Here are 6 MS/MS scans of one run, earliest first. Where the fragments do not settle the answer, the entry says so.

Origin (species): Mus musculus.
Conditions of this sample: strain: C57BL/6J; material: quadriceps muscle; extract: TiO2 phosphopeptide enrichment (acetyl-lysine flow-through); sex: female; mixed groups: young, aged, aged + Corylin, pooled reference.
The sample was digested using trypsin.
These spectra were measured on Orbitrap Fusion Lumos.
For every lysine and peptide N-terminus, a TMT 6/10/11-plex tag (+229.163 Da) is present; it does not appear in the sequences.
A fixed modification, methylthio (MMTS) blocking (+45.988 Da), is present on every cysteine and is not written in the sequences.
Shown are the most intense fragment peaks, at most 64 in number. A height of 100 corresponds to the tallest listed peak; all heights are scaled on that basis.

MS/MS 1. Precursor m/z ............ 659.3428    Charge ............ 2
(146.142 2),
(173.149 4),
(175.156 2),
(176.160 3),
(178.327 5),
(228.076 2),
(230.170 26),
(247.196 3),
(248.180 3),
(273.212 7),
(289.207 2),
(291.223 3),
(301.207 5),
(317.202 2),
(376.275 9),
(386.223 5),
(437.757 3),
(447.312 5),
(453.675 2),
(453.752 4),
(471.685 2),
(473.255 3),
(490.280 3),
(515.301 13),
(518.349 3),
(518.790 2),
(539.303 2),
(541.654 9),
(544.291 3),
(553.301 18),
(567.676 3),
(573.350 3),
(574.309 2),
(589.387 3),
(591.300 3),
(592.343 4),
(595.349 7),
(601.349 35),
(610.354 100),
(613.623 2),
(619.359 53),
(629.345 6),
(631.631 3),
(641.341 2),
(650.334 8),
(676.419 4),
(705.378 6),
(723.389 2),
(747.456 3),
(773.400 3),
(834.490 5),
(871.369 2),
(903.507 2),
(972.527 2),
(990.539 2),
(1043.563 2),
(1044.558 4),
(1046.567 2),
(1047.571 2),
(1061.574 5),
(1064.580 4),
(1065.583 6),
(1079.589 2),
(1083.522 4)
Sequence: SS[+79.9663]SASAAAK, 0.95
Assigned peaks:
| m/z | ion |
|---|---|
| 230.17 | cleaved tag |
| 289.21 | a(1) |
| 317.20 | b(1) |
| 376.28 | y(1) |
| 386.22 | b(2)-H3PO4 |
| 447.31 | y(2) |
| 473.26 | b(3)-H3PO4 |
| 518.35 | y(3) |
| 544.29 | b(4)-H3PO4 |
| 589.39 | y(4) |
| 610.35 | parent-H3PO4++ |
| 650.33 | parent-H2O++ |
| 676.42 | y(5) |
| 747.46 | y(6) |
| 773.40 | b(7)-H3PO4 |
| 834.49 | y(7) |
| 871.37 | b(7) |
| 903.51 | y(8)-H3PO4 |

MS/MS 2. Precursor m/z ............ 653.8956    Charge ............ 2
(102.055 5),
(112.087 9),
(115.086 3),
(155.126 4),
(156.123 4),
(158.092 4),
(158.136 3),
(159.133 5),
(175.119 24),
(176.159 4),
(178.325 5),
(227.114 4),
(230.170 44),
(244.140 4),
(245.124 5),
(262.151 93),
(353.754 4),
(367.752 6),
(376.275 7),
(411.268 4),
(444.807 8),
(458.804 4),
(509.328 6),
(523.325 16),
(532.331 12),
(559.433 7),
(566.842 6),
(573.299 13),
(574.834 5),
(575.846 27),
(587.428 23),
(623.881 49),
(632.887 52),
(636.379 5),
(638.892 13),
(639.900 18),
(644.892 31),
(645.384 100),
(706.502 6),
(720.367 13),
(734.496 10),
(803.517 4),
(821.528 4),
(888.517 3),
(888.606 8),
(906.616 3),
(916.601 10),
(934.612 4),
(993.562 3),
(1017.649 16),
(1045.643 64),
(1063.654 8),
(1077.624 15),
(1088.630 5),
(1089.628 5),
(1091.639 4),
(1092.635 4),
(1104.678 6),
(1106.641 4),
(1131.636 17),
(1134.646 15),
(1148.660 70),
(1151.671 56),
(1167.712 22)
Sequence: none found

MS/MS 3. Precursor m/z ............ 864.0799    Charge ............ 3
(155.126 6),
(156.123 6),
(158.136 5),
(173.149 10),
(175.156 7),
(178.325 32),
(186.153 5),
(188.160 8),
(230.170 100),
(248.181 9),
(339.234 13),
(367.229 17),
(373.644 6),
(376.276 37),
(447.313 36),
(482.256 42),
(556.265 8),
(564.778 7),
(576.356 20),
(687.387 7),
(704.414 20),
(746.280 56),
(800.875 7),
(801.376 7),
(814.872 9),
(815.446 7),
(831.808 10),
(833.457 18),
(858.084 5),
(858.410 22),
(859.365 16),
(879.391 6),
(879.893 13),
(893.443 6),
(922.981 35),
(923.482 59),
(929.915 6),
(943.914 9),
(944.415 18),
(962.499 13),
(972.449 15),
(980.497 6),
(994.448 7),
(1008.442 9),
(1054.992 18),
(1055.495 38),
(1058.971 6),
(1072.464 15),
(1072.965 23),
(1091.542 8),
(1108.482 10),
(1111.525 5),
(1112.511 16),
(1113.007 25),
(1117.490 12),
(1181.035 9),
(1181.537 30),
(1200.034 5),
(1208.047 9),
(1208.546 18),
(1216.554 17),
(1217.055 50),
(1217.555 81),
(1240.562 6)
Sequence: HDCDLLREQNEEEQEAK, 0.75
Assigned peaks:
| m/z | ion |
|---|---|
| 230.17 | cleaved tag |
| 339.23 | a(1) |
| 367.23 | b(1) |
| 373.64 | b(4)++ |
| 376.28 | y(1) |
| 447.31 | y(2) |
| 482.26 | b(2) |
| 556.27 | b(7)-NH3++ |
| 564.78 | b(7)++ |
| 576.36 | y(3) |
| 687.39 | y(4)-NH3 |
| 704.41 | y(4) |
| 746.28 | b(4) |
| 814.87 | b(11)++ |
| 815.45 | y(5)-H2O |
| 833.46 | y(5) |
| 858.08 | parent-H2O+++ |
| 858.41 | parent-NH3+++ |
| 859.37 | b(5) |
| 879.39 | b(12)++ |
| 922.98 | y(13)++ |
| 923.48 | y(13)++ isotope |
| 943.91 | b(13)++ |
| 944.42 | b(13)++ isotope |
| 962.50 | y(6) |
| 972.45 | b(6) |
| 980.50 | y(14)++ |
| 1054.99 | y(15)++ |
| 1055.50 | y(15)++ isotope |
| 1072.46 | b(15)++ |
| 1072.97 | b(15)++ isotope |
| 1091.54 | y(7) |
| 1111.53 | b(7)-NH3 |
| 1112.51 | y(16)++ |
| 1113.01 | y(16)++ isotope |
| 1240.56 | b(8)-NH3 |

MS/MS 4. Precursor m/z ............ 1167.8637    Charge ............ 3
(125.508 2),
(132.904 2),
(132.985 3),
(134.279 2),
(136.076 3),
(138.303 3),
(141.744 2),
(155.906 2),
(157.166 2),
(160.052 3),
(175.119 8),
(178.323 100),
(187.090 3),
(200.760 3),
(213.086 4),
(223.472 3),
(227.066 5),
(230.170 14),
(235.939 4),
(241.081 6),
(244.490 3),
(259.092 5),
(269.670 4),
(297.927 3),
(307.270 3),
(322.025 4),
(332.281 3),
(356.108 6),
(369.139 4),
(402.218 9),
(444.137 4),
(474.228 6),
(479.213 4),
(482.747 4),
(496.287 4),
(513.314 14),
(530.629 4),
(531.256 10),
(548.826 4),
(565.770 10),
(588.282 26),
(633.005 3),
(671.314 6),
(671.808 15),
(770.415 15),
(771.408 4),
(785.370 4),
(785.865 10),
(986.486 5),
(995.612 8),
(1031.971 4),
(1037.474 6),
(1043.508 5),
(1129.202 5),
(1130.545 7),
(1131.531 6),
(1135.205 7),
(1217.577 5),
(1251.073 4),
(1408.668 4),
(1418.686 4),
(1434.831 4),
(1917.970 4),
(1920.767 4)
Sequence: GDADTRTNS[+79.9663]PDLDSQSLSLSSGTDQEPLQR isolated at M+2, 0.55 or GDADT[+79.9663]RTN[+0.9840]SPDLDSQSLSLSSGTDQEPLQR isolated at M+1, 0.30
Assigned peaks under the best match:
| m/z | ion |
|---|---|
| 175.12 | y(1) |
| 230.17 | cleaved tag |
| 402.22 | b(2) |
| 474.23 | int(DTRT) |
| 496.29 | y(4)-NH3 |
| 513.31 | y(4) |
| 565.77 | y(10)++ |
| 588.28 | b(4) |
| 671.31 | b(5)-H2O |
| 770.42 | y(6) |
| 785.37 | b(13)-H3PO4++ |
| 986.49 | y(8) |
| 1043.51 | y(9) |
| 1130.55 | y(10) |
| 1217.58 | y(11) |

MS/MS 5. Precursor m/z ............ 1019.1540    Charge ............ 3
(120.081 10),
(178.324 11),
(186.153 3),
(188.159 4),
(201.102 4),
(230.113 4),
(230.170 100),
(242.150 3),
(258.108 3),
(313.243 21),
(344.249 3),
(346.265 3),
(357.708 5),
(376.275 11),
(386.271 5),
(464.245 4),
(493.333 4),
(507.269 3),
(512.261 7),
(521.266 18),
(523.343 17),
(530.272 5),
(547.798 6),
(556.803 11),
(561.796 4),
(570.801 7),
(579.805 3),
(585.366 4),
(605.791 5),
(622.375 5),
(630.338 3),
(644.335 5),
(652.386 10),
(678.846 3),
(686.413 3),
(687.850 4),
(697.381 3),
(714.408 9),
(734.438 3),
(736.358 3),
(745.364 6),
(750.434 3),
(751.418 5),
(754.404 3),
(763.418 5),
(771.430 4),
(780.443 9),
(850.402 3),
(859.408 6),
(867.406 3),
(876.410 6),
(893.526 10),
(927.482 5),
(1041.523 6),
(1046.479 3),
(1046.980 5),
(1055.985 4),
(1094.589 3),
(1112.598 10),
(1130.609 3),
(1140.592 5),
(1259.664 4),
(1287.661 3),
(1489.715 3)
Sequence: RSSNPPARSQSSDTEQPS[+79.9663]PTSGGGK isolated at M+2, 0.20 or RSSNPPARSQSSDTEQPSPTS[+79.9663]GGGK isolated at M+2, 0.10 or RSSNPPARSQSSDTEQPSPT[+79.9663]SGGGK isolated at M+2, 0.05
Assigned peaks under the best match:
| m/z | ion |
|---|---|
| 230.17 | cleaved tag |
| 376.28 | y(1) |
| 386.27 | b(1) |
| 678.85 | y(12)-H3PO4++ |
| 736.36 | y(13)-H3PO4++ |
| 754.40 | b(5)-NH3 |
| 771.43 | b(5) |

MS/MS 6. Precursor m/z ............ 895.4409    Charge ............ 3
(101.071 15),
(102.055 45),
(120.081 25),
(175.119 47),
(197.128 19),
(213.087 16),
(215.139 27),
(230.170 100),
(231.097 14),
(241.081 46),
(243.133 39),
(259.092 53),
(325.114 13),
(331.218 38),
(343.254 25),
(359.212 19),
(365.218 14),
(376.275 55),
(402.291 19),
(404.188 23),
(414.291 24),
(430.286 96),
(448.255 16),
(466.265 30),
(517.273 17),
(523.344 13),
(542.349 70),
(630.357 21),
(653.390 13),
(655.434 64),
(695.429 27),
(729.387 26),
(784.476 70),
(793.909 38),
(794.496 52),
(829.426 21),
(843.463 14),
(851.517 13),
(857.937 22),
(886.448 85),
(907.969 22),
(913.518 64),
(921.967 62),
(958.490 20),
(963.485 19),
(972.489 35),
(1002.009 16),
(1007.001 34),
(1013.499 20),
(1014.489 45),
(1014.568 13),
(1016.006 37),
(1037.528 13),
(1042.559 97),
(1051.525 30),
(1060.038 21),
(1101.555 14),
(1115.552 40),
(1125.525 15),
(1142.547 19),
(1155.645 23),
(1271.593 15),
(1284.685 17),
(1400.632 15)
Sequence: IAQLEEELEEEQGN[-17.0265]TELINDR, 0.65
Assigned peaks:
| m/z | ion |
|---|---|
| 101.07 | imm(Q) |
| 102.06 | imm(E) |
| 175.12 | y(1) |
| 230.17 | cleaved tag |
| 343.25 | b(1) |
| 404.19 | y(3) |
| 414.29 | b(2) |
| 517.27 | y(4) |
| 542.35 | b(3) |
| 630.36 | y(5) |
| 655.43 | b(4) |
| 784.48 | b(5) |
| 913.52 | b(6) |
| 1014.49 | y(9) |
| 1014.57 | a(7) |
| 1042.56 | b(7) |
| 1125.53 | y(10)-NH3 |
| 1142.55 | y(10) |
| 1155.65 | b(8) |
| 1271.59 | y(11) |
| 1284.69 | b(9) |
| 1400.63 | y(12) |